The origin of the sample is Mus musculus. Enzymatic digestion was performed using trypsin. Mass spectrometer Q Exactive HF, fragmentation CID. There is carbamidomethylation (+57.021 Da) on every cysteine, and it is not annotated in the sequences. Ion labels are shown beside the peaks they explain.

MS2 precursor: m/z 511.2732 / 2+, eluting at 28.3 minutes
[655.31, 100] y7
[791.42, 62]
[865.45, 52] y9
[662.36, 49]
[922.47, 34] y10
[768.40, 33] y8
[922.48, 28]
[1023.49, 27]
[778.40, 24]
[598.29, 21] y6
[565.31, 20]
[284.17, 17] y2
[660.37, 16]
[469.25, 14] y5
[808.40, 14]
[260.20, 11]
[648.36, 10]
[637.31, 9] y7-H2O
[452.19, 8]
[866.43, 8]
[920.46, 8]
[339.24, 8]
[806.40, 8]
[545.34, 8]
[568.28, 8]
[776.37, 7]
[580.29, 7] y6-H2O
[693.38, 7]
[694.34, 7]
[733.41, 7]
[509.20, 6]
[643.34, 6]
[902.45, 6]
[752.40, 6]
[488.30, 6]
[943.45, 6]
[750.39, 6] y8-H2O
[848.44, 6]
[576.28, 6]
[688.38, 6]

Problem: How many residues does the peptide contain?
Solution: Residues: 11.

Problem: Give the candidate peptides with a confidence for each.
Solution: VGPLGEGGAHK
Probability: 0.99

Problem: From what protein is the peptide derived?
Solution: Filamin-A (Flna, Q8BTM8), residues 2230 to 2240 (shared; other genes: 2).

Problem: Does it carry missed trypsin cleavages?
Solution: There are none.